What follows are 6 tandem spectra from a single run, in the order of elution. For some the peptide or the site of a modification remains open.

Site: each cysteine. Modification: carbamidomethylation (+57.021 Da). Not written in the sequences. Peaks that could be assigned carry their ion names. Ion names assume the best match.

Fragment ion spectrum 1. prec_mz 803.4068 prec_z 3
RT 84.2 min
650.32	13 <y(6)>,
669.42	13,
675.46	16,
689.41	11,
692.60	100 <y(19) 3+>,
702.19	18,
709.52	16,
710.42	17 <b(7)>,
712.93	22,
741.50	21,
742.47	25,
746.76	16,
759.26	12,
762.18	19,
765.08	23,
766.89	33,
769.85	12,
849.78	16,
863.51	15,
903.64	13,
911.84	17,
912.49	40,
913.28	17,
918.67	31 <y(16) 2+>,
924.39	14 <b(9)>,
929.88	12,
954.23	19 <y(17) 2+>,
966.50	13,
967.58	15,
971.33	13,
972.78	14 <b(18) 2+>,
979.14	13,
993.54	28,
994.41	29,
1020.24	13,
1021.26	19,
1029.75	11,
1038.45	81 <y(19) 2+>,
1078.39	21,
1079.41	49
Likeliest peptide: DAFPAAHVN[Deamidated]GCVLYNKGKIVYA (0.80)

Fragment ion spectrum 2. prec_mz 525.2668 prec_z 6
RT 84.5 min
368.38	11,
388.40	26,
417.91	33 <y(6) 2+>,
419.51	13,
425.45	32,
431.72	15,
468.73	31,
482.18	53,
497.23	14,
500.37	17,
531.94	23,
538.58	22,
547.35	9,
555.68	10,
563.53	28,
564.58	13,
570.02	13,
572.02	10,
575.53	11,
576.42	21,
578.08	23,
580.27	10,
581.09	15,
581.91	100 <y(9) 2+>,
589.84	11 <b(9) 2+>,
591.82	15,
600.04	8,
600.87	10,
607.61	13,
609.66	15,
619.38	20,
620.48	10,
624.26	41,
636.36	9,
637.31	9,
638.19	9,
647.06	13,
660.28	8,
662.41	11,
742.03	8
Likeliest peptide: DKAREFFKRMEDGDEESLKVWARFR picked at isotope +1 (0.40)

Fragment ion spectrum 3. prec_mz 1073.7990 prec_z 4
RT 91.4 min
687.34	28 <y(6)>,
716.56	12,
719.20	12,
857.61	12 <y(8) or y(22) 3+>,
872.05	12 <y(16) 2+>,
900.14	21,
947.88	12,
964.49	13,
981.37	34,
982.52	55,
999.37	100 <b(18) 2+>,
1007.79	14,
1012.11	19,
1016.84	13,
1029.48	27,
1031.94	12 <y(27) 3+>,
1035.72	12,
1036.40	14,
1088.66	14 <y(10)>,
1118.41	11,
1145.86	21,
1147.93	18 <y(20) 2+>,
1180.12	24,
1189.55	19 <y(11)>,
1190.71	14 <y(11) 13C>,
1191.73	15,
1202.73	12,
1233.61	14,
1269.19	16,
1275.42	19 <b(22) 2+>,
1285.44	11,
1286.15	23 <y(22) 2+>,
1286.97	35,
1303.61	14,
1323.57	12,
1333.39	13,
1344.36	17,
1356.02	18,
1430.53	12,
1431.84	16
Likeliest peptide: DLSSGHLLHHTLGTHDFEYQMEIAKKLTCAAVAIKRAE picked at isotope +1 (0.55)

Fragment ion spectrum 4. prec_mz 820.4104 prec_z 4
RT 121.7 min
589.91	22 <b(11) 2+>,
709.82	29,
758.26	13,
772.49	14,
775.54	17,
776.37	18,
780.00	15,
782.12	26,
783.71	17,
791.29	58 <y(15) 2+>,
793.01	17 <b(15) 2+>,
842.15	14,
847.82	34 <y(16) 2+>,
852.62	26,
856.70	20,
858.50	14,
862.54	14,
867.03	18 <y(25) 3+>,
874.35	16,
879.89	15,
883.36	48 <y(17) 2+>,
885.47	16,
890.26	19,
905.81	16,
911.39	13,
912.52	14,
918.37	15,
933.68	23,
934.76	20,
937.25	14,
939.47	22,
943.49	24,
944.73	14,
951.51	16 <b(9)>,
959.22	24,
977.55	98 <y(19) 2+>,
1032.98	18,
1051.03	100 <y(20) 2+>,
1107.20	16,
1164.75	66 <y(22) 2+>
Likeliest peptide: DHSEVINGVNLFSTAIYEVANN[Deamidated]AKGLSRTTG (0.40); alternatively DHSEVINGVNLFSTAIYEVAN[Deamidated]NAKGLSRTTG (0.35)
These differ only in where the modification sits.

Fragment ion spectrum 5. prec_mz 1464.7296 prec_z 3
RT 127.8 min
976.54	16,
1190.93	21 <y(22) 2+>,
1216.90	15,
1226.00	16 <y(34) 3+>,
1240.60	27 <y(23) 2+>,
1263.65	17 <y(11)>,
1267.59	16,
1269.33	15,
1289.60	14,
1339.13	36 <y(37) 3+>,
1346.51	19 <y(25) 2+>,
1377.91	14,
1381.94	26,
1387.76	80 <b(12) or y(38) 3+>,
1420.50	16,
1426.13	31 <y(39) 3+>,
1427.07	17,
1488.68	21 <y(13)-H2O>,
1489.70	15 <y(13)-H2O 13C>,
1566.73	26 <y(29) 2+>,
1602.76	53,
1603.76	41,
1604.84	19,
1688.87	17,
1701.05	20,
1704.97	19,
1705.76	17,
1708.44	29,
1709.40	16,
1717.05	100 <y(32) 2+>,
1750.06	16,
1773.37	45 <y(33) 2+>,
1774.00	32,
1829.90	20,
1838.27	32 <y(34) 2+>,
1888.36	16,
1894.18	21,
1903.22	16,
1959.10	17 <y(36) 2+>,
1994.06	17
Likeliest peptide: DDFPIEELGNEKNVVVLVSTAGQGEFPQN[Deamidated]GREFWEAIKGA picked at isotope +1 (0.80)

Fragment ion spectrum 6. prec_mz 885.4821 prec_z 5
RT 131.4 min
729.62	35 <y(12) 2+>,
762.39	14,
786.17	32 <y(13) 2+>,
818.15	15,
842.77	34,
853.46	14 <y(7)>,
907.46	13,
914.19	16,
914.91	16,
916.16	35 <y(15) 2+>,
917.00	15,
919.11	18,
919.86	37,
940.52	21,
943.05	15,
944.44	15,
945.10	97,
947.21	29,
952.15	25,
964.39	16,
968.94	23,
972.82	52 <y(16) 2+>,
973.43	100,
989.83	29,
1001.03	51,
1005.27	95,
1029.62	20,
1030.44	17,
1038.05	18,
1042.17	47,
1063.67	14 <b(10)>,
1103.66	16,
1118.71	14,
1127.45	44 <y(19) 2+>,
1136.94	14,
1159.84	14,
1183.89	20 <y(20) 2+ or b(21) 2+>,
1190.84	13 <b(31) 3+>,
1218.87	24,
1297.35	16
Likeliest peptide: DGSFQLTGQEISQMIRHKLPVLIFLLNNRGYTIEIQIH picked at isotope +1 (0.55)

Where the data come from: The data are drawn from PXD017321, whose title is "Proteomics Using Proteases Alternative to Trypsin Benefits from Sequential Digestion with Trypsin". In terms of species, the sample is from Schizosaccharomyces pombe OY26. Sample details: strain: oy26; material: whole cell lysate; extract: in-gel digest with AspN. Proteolytic enzyme: Asp-N. MS/MS on LTQ Orbitrap Elite, fragmentation by CID. MS2 resolution: low (0.5 m/z tolerance).